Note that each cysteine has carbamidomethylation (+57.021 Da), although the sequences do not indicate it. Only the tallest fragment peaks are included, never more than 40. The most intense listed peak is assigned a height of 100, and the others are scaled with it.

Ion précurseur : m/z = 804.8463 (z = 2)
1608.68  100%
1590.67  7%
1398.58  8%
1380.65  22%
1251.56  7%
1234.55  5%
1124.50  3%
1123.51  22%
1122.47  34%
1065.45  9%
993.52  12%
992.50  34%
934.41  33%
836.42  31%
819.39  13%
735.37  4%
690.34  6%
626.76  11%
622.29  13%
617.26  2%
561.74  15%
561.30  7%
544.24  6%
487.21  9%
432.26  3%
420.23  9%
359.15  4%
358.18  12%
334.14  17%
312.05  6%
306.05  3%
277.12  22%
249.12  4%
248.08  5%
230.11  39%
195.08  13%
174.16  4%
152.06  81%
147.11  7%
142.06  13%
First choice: [-17.0265]-QVFEGMDEEEREK
ID confidence: 0.99
PTMs: cyclisation to pyroglutamate on the N-terminus | Formula: C67H101N17O27S | Theoretical neutral mass: 1607.6774 Da | Error: +0.4 ppm | Cleavages seen: 10 of 12 | Source protein: Bms1-type G domain-containing protein (CELE_Y61A9LA.10, Q9N306) | Precursor neutral mass: 1607.678 Da | Order taken from the database: Q1-V2, R11-E12
Peak annotations:
  147.11 y1
  334.14 int(FEG)
  358.18 b3
  432.26 y3
  487.21 b4
  544.24 b5
  561.30 y4
  561.74 y9 2+
  617.26 y10-H2O 2+
  690.34 y5
  819.39 y6
  934.41 y7
  1065.45 y8
  1122.47 y9
  1398.58 y11
  1608.68 parent

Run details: Sample: Caenorhabditis elegans. The digesting enzyme was trypsin. Instrument: Q Exactive. Fragment peaks have been charge-reduced to 1+ wherever their charge could be determined.